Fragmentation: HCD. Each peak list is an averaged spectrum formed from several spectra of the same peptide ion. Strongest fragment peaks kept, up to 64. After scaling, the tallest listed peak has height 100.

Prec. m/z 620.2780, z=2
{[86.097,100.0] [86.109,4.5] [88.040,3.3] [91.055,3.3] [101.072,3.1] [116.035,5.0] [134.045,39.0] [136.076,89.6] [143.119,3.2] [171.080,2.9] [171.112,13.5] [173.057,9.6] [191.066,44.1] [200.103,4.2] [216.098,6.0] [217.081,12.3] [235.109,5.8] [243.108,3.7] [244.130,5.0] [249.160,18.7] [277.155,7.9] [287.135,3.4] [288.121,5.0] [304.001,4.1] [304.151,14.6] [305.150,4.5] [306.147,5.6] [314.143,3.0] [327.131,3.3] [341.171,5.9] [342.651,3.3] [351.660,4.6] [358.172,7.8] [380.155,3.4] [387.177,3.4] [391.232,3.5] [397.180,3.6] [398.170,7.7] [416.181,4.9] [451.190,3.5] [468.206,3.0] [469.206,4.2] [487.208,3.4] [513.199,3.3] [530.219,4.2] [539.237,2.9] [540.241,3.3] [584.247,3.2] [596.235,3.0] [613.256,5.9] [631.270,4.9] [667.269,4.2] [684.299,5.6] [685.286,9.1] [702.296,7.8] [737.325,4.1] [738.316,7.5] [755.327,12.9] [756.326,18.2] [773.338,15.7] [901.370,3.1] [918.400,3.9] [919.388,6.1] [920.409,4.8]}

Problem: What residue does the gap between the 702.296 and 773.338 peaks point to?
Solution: Measured gap 71.042 versus residue mass 71.037: a match to alanine (A).

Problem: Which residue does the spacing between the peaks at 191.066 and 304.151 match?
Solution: With a residue mass of 113.084, leucine or isoleucine (L/I) matches the gap of 113.085.

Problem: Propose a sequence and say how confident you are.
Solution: TDAQNTAAYIGN[Deamidated] - very high

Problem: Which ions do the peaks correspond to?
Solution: y1+ 134.045, y2+ 191.066, y3+ 304.151, b2+ 217.081, b3+ 288.121, b4+ 416.181, b5+ 530.219, b6+ 631.270, b7+ 702.296, b8+ 773.338, y1-H2O+ 116.035, y2-H2O+ 173.057, b4-H2O+ 398.170, b5-NH3+ 513.199, b6-H2O+ 613.256, b7-H2O+ 684.299, b7-NH3+ 685.286, b8-H2O+ 755.327, b8-NH3+ 756.326, b9-H2O+ 918.400, b9-NH3+ 919.388, internal IG-CO 143.119, internal IG 171.112, internal AQ 200.103, internal NT 216.098, internal AY 235.109, internal QN 243.108, internal TAA 244.130, internal YI-CO 249.160, internal YI 277.155, internal NTA 287.135, internal AAY 306.147, internal AQN 314.143, internal NTAA 358.172, immonium L/I 86.097, immonium D 88.040, immonium Q 101.072, immonium Y 136.076, y3+ iso1 305.150

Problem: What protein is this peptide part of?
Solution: Outer membrane porin C (ompC, P06996), residues 224 to 235.

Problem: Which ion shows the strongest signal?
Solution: mz=86.097; ion=immonium L/I; description=the immonium ion of leucine or isoleucine

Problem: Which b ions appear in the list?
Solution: b2, b3, b4, b5, b6, b7 and b8.